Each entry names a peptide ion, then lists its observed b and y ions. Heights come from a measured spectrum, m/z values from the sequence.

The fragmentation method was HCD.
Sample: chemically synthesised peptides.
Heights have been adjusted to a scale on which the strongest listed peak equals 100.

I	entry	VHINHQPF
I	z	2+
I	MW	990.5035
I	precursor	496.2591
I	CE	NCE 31
No.	mz	int [%]	annotation
1	166.086	7	y1
2	237.135	38	b2
3	263.139	100	y2
4	301.164	3	b5^2
5	350.219	10	b3
6	365.193	27	b6^2
7	391.198	2	y3
8	413.720	2	b7^2
9	446.725	10	y7^2
10	464.262	8	b4
11	528.257	2	y4
12	601.320	19	b5
13	642.299	3	y5
14	729.379	23	b6
15	755.383	4	y6
16	892.442	1	y7

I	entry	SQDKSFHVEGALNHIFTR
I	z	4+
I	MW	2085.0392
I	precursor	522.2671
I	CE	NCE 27
No.	mz	int [%]	annotation
1	216.098	21	b2
2	337.193	21	y5^2
3	415.693	43	b7^2
4	423.235	93	y3
5	465.227	29	b8^2
6	514.785	29	y9^2
7	517.583	50	b14^3
8	536.319	50	y4
9	555.278	29	b15^3
10	579.307	57	y10^2
11	585.981	21	y15^3
12	593.778	21	b11^2
13	624.323	100	y16^3
14	628.841	43	y11^2
15	650.320	21	b12^2
16	693.320	14	b6
17	707.341	71	b13^2
18	775.871	21	b14^2
19	787.421	14	y6
20	830.379	14	b7

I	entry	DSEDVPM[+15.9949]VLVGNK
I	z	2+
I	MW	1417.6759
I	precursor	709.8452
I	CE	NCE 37
No.	mz	int [%]	annotation
1	147.113	14	y1
2	203.066	71	b2
3	261.156	15	y2
4	318.177	53	y3
5	332.109	51	b3
6	417.246	58	y4
7	437.247	35	y8^2
8	447.136	97	b4
9	530.330	38	y5
10	546.204	4	b5
11	629.398	26	y6
12	776.433	10	y7
13	873.486	100	y8
14	972.555	8	y9
15	1087.582	6	y10

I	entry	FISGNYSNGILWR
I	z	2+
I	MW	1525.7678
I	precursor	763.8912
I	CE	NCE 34
No.	mz	int [%]	annotation
1	175.119	32	y1
2	261.160	43	b2
3	348.192	18	b3
4	361.198	13	y2
5	474.282	19	y3
6	644.388	15	y5
7	758.431	16	y6
8	845.463	44	y7
9	1008.526	25	y8
10	1122.569	13	y9
11	1179.591	22	y10
12	1266.623	100	y11